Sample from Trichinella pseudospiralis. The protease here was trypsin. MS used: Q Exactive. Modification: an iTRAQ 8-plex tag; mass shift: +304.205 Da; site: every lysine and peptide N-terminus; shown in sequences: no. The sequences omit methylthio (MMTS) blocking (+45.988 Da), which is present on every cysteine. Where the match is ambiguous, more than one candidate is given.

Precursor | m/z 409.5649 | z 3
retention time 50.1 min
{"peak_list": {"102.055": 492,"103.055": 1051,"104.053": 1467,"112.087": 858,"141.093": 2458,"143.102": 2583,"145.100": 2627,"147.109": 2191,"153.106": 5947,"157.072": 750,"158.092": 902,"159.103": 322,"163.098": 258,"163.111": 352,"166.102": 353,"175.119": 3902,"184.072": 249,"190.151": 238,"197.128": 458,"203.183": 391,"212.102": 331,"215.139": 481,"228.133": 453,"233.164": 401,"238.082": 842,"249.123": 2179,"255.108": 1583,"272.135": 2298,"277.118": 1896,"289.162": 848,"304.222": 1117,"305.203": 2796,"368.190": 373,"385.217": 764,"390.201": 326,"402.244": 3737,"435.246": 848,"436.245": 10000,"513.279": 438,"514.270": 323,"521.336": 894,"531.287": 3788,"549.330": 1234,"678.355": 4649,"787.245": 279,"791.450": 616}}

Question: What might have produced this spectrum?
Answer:
#1 MIFELNR, probability 0.99

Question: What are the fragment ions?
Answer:
ion	m/z
E immonium	102.055
M immonium	104.053
R-NH3 immonium	112.087
y1-NH3	158.092
y1	175.119
int LN	228.133
int FE-CO	249.123
y2-NH3	272.135
int FE	277.118
y2	289.162
y3-NH3	385.217
int IFE	390.201
y3	402.244
y4-H2O	513.279
a2	521.336
y4	531.287
b2	549.330
y5	678.355

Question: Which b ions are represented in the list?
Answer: b2.